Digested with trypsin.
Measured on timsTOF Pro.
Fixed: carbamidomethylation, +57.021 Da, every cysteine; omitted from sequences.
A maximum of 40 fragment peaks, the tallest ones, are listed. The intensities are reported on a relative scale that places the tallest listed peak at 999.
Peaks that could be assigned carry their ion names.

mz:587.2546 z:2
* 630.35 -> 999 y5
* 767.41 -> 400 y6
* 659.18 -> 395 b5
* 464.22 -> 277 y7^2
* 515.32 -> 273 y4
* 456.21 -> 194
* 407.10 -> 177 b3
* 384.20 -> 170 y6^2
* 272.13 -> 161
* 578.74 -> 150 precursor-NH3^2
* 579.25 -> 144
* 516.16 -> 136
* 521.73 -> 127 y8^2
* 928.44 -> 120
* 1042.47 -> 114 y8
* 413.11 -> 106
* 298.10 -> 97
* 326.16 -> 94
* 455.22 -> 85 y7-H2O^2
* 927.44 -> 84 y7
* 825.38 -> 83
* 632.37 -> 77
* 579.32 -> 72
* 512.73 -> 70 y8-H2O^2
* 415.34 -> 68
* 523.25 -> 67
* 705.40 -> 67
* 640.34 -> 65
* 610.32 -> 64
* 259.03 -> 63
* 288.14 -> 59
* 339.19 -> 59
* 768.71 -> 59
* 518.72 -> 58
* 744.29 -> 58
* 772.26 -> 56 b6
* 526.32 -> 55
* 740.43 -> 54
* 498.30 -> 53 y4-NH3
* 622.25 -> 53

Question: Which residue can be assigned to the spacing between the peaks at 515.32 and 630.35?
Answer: The residue matching the gap of 115.03 is aspartate (D), residue mass 115.03.

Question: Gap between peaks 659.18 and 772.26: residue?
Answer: A gap of 113.08 fits leucine or isoleucine (L/I), residue mass 113.08.

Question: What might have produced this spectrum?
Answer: MDCHDLLNR
Probability correct: 99%
Runners-up: none found

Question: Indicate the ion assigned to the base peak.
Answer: The ion y5 gives the peak at m/z 630.35; it corresponds to the last 5 residues (DLLNR), charge 1+.

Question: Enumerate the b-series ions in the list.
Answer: b3, b5 and b6.